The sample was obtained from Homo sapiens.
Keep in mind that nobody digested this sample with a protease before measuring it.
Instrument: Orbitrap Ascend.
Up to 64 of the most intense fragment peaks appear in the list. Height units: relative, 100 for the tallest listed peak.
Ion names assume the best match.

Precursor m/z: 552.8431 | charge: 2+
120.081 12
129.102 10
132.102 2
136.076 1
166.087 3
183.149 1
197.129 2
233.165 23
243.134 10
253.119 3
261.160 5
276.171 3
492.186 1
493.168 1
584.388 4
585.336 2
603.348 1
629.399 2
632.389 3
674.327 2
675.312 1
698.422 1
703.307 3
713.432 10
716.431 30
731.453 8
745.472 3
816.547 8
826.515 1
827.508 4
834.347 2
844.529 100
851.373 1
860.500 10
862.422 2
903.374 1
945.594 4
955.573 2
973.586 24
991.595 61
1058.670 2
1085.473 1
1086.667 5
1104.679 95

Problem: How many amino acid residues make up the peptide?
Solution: 9 residues in total.

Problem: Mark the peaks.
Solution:
120.081 imm(F)
132.102 y1
233.165 a2
243.134 y2-H2O
261.160 b2
276.171 internal FK
629.399 y5
632.389 b5
698.422 y6-H2O
716.431 y6
745.472 b6
827.508 b7-NH3
945.594 a8
955.573 b8-H2O
973.586 b8
991.595 y8
1104.679 precursor

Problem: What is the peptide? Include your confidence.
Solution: IFKSRLVEL - 0.99

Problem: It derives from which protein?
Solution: B-cell receptor-associated protein 31 (BCAP31, P51572), residues 35 to 43.